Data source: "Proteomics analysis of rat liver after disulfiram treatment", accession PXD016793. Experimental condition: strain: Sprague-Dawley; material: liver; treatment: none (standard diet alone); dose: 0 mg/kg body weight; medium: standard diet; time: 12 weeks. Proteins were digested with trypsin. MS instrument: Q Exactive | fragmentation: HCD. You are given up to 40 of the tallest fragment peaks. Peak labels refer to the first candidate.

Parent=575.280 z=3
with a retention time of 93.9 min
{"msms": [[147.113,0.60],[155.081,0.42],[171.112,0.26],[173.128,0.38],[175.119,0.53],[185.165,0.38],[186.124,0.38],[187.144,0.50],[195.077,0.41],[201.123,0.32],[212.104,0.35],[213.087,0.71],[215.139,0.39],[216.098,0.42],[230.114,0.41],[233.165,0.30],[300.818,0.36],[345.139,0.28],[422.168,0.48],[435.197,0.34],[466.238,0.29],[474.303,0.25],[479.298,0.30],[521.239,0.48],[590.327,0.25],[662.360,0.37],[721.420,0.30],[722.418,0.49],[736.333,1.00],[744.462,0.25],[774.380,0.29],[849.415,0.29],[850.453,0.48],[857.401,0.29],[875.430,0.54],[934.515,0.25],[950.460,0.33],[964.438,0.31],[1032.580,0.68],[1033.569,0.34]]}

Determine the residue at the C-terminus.
Lysine, symbol K.

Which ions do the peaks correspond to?
147.11,y1+
422.17,y3+
435.20,b3+
521.24,y4+
736.33,y6+
774.38,b6+
849.42,y7+
875.43,b7+
950.46,y8+

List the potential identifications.
YRDPLETLSQVC(cam)DK
Confidence: 0.90